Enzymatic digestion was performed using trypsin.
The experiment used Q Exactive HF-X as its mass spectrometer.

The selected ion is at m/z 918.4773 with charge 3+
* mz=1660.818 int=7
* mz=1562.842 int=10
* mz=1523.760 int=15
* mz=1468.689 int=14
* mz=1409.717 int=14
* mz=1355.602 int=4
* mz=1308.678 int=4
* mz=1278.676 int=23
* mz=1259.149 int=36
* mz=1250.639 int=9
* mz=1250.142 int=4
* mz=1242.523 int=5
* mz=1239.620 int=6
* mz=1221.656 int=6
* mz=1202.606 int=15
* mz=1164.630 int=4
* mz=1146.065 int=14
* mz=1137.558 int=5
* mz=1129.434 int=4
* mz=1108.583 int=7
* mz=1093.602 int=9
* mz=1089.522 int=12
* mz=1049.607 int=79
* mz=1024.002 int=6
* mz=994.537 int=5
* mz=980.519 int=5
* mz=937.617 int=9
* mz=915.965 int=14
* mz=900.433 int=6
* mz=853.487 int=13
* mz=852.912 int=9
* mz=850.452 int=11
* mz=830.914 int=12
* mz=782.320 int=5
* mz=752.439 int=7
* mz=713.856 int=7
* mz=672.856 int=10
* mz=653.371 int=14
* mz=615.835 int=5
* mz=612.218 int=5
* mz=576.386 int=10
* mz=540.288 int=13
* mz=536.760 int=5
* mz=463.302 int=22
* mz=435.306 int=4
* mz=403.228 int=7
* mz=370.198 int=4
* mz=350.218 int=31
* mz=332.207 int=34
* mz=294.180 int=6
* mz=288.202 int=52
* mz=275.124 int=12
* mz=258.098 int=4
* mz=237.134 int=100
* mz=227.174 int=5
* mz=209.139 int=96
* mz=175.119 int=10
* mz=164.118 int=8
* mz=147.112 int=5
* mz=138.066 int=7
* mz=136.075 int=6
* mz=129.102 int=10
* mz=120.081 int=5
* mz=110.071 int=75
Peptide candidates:
- HVIIIMTDGLHNMGGDPVTVIHDIR - 0.99
Modified residues: none; Error: -1.9 ppm; Matched intensity: 83%; Bonds covered: 22 of 24; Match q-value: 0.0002; Observed mass: 2752.410 Da
Assigned peaks:
110.07 imm H
175.12 y(1)
209.14 a(2)
227.17 int II
237.13 b(2)
288.20 y(2)
332.21 b(3)-H2O
350.22 b(3)
403.23 y(3)
435.31 a(4)
463.30 b(4)
540.29 y(4)
576.39 b(5)
615.84 b(11)(2+)
653.37 y(5)
672.86 b(12)(2+)
752.44 y(6)
830.91 y(15)(2+)
852.91 b(16)(2+)
853.49 y(7)
915.97 y(17)(2+)
980.52 b(9)
1024.00 y(19)(2+)
1049.61 y(9)
1089.52 y(20)(2+)
1093.60 b(10)
1137.56 y(21)-NH3(2+)
1146.07 y(21)(2+)
1164.63 y(10)
1202.61 y(22)(2+)
1221.66 y(11)
1250.14 y(23)-H2O(2+)
1250.64 y(23)-NH3(2+)
1259.15 y(23)(2+)
1278.68 y(12)
1308.68 y(24)(2+)
1409.72 y(13)
1523.76 y(14)
1660.82 y(15)